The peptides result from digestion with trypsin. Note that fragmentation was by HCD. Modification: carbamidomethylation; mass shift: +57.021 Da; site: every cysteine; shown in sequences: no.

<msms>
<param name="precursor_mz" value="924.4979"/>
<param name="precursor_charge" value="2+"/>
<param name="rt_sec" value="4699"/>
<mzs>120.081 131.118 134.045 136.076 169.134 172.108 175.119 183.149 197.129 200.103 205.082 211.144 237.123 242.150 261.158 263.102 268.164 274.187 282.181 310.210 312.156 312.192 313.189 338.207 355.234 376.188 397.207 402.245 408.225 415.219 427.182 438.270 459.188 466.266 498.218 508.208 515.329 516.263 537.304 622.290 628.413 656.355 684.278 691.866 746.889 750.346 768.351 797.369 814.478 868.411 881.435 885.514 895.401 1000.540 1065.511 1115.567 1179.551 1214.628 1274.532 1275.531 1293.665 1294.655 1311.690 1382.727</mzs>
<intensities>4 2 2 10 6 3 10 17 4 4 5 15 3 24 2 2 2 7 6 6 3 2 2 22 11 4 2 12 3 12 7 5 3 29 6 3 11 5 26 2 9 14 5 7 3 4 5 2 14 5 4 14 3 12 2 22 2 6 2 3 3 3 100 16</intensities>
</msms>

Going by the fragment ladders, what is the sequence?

The precursor ion at m/z 924.4979 carries charge 2+, so its neutral mass is 1846.981 Da.

The y ions, taken from the C-terminus, build up from water plus a proton (19.018):
y1 175.119: +156.101 = R
y2 274.187: +99.068 = V
y3 402.245: +128.058 = Q
y4 515.329: +113.084 = L/I
y5 628.413: +113.084 = L/I
y(n) 814.478: +186.065 = a gap that could be W, or A + D, or E + G
y(n) 885.514: +71.036 = A
y(n) 1000.540: +115.026 = D
y(n) 1115.567: +115.027 = D
y(n) 1214.628: +99.061 = V
y(n) 1311.690: +97.062 = P
y(n) 1382.727: +71.037 = A
Last y ion to whole peptide (MH+): 465.26 = a gap of unknown composition

b ions in order from the N-terminus, measured from a proton (1.007):
b(n) 338.207: +337.200 = a gap of unknown composition
b(n) 466.266: +128.059 = Q
b(n) 537.304: +71.038 = A

So far the sequence reads {337.200}QAPVDDA{186.065}LLQVR, with masses in place of the unread parts. Read L as L or I.

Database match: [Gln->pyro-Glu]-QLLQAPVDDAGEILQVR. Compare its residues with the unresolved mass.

[Gln->pyro-Glu]-QLL weighs 337.200, for the gap of 337.200.
GE weighs 186.064, for the gap of 186.065.
The whole peptide comes to 1846.979 Da, against 1846.981 measured.

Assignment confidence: high
Peak assignments:
y1: 175.119
y2: 274.187
y3: 402.245
y4: 515.329
y5: 628.413
y7: 814.478
y8: 885.514
y9: 1000.540
y10: 1115.567
y11: 1214.628
y12: 1311.690
y13: 1382.727
y13(2+): 691.866
b3: 338.207
b4: 466.266
b5: 537.304
y12-17: 1294.655
y14-18(2+): 746.889
a2: 197.129
a3: 310.210
a4: 438.270
int(QA-28): 172.108
int(QA): 200.103
int(LQ): 242.150
int(APV): 268.164
int(PVD): 312.156
int(LQA): 313.189
int(LLQ): 355.234
int(PVDD): 427.182
int(PVDDA): 498.218